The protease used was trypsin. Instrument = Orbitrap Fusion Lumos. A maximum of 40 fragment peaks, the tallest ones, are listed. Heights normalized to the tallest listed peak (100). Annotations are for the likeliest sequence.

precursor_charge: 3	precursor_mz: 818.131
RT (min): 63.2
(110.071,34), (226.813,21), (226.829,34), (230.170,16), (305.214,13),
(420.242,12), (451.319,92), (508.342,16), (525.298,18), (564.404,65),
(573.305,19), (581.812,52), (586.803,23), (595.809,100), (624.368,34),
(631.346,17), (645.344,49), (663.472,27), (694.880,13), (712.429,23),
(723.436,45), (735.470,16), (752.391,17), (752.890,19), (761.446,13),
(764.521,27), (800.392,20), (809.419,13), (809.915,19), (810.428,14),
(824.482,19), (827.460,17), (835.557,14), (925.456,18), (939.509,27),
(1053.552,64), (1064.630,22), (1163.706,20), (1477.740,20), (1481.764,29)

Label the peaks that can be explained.
y1 at 451.319, y2 at 564.404, y3 at 663.472, y4 at 764.521, y5 at 835.557, y7 at 1064.630, b2 at 525.298, b3 at 624.368, b4 at 723.436, b5 at 824.482, b6 at 939.509, b7 at 1053.552, b8^2 at 595.809, b9^2 at 645.344, b10^2 at 694.880, b11^2 at 752.391, b12^2 at 809.419, b8-H2O^2 at 586.803, immonium H at 110.071, intact tag at 305.214, b11^2 M+1 at 752.890, b12^2 M+1 at 809.915

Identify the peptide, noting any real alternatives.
{"[TMTpro]-GYVVTN[Deamidated]NHVVDNATVIK[TMTpro]": "good", "[TMTpro]-GYVVTNN[Deamidated]HVVDNATVIK[TMTpro]": "speculative"}
Too few site-determining ions to place the modification firmly.

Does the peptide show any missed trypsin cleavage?
Missed cleavages: none.